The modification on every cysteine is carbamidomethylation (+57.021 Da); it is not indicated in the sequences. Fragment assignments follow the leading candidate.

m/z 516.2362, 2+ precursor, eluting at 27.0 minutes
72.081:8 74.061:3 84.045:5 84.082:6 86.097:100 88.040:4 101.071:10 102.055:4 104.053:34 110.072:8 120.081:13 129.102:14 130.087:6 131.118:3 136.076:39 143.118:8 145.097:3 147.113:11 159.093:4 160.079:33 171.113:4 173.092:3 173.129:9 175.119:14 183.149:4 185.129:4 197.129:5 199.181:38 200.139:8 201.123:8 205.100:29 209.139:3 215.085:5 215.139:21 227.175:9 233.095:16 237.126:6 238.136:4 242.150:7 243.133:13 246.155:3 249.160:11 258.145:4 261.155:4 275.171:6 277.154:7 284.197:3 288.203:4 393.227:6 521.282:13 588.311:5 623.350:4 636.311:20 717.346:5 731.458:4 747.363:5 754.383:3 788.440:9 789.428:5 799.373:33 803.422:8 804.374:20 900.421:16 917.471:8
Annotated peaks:
175.119,y1 +R
246.155,y2 +A
393.227,y3 +F
521.282,y4 +Q
636.311,y5 +D
799.373,y6 +Y
900.421,y7 +T
233.095,b2 +MT
215.085,b2-H2O
205.100,a2
74.061,imm(T)
84.045,imm(Q-NH3)
88.040,imm(D)
101.071,imm(Q)
104.053,imm(M)
120.081,imm(F)
136.076,imm(Y)
Likeliest peptide: MTYDQFAR
Probability: 99%
Theoretical neutral mass: 1030.4542 Da; Share of listed intensity explained: 36%; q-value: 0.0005; Source protein: Ubiquitin carboxyl-terminal hydrolase 7 (PSYICH_LOCUS1985, A0A9P0CJ07); Location: 832-839

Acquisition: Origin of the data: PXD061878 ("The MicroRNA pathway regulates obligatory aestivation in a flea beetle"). Source species: Psylliodes chrysocephalus. Sample details: material: whole body, adult females (pool of 4). Protease used: trypsin. Which instrument and fragmentation? Q Exactive and HCD.